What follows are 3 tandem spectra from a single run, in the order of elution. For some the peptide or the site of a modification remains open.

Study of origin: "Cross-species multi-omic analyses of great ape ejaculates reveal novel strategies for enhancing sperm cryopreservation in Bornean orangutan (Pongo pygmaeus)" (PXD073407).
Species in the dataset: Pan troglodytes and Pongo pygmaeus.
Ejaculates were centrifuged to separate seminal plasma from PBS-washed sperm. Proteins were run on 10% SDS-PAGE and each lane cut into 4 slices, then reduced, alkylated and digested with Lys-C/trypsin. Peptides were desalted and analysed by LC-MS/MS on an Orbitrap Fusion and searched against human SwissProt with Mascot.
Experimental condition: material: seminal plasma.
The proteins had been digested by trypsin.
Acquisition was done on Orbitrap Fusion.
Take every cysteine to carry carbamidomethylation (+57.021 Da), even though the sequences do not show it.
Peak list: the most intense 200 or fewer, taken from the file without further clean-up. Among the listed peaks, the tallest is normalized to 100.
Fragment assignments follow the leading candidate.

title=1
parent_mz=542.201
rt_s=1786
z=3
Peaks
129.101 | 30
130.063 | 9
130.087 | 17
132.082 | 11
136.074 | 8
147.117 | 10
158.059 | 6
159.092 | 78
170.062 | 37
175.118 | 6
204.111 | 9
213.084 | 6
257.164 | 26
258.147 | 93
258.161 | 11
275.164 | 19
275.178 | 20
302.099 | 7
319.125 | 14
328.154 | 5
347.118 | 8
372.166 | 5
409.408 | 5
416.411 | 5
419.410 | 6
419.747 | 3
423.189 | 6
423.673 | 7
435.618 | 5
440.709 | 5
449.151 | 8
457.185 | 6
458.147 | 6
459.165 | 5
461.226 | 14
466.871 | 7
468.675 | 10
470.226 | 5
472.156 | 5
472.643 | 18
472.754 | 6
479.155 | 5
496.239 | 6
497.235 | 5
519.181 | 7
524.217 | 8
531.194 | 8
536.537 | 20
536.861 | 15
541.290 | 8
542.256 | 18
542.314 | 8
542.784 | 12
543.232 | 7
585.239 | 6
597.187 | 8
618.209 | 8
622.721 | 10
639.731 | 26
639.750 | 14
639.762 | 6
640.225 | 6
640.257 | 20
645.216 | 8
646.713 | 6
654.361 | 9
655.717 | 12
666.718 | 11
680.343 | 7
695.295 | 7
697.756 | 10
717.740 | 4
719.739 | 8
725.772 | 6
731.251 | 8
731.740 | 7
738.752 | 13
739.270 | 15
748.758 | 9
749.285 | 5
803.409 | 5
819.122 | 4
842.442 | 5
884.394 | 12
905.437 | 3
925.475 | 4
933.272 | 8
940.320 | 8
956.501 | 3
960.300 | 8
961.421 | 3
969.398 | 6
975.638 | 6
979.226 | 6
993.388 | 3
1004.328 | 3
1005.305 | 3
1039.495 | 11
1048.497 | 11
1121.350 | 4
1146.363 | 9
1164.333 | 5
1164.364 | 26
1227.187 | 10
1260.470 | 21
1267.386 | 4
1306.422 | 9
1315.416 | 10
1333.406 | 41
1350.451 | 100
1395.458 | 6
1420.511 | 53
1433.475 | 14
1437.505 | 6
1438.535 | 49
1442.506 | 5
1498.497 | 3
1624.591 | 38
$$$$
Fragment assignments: -
Ranking: no peptide assigned

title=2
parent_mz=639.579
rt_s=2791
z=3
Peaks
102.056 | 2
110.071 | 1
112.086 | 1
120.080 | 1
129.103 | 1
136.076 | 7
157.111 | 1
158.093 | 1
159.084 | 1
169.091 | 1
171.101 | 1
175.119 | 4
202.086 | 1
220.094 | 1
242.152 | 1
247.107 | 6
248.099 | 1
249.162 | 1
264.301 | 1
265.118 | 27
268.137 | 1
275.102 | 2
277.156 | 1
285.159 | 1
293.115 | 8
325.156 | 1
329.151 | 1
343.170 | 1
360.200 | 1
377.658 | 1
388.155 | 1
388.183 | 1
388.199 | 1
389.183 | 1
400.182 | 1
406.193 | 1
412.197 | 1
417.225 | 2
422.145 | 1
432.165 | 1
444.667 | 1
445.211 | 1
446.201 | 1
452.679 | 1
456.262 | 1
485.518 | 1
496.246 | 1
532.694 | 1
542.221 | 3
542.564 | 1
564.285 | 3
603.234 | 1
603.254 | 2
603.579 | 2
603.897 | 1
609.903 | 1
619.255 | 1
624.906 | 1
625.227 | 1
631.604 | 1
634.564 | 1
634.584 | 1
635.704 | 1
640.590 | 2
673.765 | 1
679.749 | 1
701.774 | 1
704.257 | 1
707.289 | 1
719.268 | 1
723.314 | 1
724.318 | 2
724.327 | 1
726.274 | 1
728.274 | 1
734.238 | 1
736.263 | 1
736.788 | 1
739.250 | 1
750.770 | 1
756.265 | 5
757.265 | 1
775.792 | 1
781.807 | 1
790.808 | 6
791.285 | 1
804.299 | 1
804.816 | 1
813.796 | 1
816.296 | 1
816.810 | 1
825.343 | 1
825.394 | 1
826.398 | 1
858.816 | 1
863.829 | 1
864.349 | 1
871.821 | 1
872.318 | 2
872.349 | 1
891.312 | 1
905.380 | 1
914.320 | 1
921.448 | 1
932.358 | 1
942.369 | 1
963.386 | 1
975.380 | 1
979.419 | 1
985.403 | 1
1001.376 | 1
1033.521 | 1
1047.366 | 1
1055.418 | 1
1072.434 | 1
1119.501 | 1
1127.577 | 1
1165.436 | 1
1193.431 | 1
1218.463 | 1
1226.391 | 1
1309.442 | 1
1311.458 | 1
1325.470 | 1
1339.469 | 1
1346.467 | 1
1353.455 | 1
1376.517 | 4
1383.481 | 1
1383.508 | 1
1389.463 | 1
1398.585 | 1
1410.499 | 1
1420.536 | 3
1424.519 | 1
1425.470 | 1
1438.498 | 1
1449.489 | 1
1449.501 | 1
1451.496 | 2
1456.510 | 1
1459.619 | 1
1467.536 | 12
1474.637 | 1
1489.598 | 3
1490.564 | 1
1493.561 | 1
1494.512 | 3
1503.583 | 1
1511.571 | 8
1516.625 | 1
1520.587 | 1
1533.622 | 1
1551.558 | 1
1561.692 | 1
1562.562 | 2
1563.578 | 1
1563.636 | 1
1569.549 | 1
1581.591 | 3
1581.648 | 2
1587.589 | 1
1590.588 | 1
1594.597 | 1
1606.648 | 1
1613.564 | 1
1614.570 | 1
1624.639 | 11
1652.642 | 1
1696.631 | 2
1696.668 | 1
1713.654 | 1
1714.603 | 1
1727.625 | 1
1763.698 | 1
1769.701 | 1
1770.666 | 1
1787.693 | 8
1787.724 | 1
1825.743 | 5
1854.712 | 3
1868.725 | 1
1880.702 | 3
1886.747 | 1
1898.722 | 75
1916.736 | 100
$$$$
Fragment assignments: -
Ranking: no peptide assigned

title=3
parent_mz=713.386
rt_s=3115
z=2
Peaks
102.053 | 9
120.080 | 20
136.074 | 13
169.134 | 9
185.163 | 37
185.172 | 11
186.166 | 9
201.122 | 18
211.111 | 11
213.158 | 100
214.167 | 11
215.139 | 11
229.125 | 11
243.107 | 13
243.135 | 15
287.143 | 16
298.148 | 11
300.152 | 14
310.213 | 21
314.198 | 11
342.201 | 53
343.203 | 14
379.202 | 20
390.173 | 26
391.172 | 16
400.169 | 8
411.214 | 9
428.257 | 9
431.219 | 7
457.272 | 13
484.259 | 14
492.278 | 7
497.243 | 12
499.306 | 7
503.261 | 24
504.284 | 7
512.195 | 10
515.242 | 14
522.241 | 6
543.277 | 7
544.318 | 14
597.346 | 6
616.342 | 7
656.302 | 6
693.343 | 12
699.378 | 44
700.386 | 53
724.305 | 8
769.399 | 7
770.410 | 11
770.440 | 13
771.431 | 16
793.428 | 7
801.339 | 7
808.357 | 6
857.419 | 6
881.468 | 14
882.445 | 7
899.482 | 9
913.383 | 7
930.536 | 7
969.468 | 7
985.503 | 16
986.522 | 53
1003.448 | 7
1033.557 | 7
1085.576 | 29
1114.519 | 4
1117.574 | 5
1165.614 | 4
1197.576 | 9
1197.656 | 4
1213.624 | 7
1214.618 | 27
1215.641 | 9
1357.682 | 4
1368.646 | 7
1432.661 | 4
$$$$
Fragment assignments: 243.107 is y2 +SH, 390.173 is y3 +F, 503.261 is y4 +I, 699.378 is y6 +PV, 770.410 is y7 +A, 985.503 is y9 +SQ, 1213.624 is y11 +EV, 213.158 is b2 +VL, 342.201 is b3 +E, 484.259 is y9-H2O++, 185.163 is a2, 310.213 is PVI internal, 102.053 is immonium E, 120.080 is immonium F, 186.166 is a2 iso1, 343.203 is b3 iso1
Ranking:
- VLEVSQAPVIFSH, 99%
Modified residues: none
Calculated mass: 1424.7664 Da
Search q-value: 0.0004